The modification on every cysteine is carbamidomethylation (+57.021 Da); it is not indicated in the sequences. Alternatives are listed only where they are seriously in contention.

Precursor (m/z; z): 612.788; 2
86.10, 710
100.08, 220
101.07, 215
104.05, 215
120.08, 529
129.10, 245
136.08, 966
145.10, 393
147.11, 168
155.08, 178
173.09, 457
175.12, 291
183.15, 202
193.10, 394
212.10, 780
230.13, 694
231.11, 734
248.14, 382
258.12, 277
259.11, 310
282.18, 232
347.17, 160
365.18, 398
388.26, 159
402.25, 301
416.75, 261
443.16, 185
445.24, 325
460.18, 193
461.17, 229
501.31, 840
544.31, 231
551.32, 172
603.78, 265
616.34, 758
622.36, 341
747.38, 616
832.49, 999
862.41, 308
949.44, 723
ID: QFSDMDVNLR (high)
Modified residues: none; Calculated mass: 1223.5605 Da; Cleavages seen: 7 of 9; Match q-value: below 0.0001; From protein: Mannosyl-oligosaccharide glucosidase (mogs, A0A8C4EEN3); Protein positions: 123-132; Protein's organism: Dicentrarchus labrax; Stretches of unproven order: Q1-F2, N8-L9
Fragment assignments: y1 175.12, y3 402.25, y4 501.31, y5 616.34, y6 747.38, y7 862.41, y8 949.44, b2-18 258.12, b2-17 259.11, b4-18 460.18, b4-17 461.17, a1 101.07, a2 248.14, precursor-18^2 603.78, L/I immonium 86.10, M immonium 104.05, F immonium 120.08

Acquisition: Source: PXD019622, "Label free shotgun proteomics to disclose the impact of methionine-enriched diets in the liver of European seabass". The sample analysed here came from Dicentrarchus labrax. Liver protein extracted in urea/thiourea/CHAPS, 2-D cleanup, SP3 preparation, Trypsin/LysC digestion; nanoLC on 50 cm C18 EASY-Spray column coupled to Q Exactive, positive DDA top-10 HCD; TOP3 precursor-intensity label-free quantification. The sample: material: liver; time: 85 days of feeding. The peptides come from proteins digested with trypsin. Instrument = Q Exactive.